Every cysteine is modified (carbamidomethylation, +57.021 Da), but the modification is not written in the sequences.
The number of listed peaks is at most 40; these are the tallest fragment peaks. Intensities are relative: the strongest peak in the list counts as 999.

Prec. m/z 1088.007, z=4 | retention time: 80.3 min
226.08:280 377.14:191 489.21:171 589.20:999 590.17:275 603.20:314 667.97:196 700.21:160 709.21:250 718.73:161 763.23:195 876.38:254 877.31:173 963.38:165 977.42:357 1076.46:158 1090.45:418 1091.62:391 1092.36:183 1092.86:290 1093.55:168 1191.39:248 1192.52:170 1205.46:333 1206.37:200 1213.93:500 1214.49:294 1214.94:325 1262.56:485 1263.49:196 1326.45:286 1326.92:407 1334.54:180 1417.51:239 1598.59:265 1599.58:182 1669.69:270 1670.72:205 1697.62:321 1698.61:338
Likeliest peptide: RPCFSDLTLDETYVPKPFDGESFTFHADICTLPDTEK, probability 99%
Formula: C194H286N46O64S2; Explained intensity: 82%; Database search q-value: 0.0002; Stretches of unproven order: R1-D6, P15-K16, P17-F18, D19-F25, C30-L32, P33-D34, T35-K37
Identified fragments:
y(5): 589.20
y(21) 2+: 1213.93
y(11): 1262.56
b(9): 1090.45
y(23) 2+: 1326.92
b(8): 977.42
b(14) iso1: 1698.61
b(10): 1205.46
b(14): 1697.62
b(10) 2+: 603.20
a(2): 226.08
y(5) iso1: 590.17
a(14): 1669.69
b(13): 1598.59
b(7): 876.38
b(12)-H2O 2+: 709.21
y(10): 1191.39
b(12)-H2O: 1417.51
b(10) iso1: 1206.37
y(11) iso1: 1263.49
b(11) 2+: 667.97
b(6): 763.23
y(3): 377.14
y(19) 2+: 1092.36
b(13) iso1: 1599.58
b(11): 1334.54
b(7) iso1: 877.31
b(8) 2+: 489.21
y(10) iso1: 1192.52
y(8): 963.38
b(12) 2+: 718.73
y(12) 2+: 700.21
y(9): 1076.46

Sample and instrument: Proteins were digested with trypsin. Precursors were fragmented using HCD. Low-resolution MS/MS; allow 0.5 m/z on fragment masses.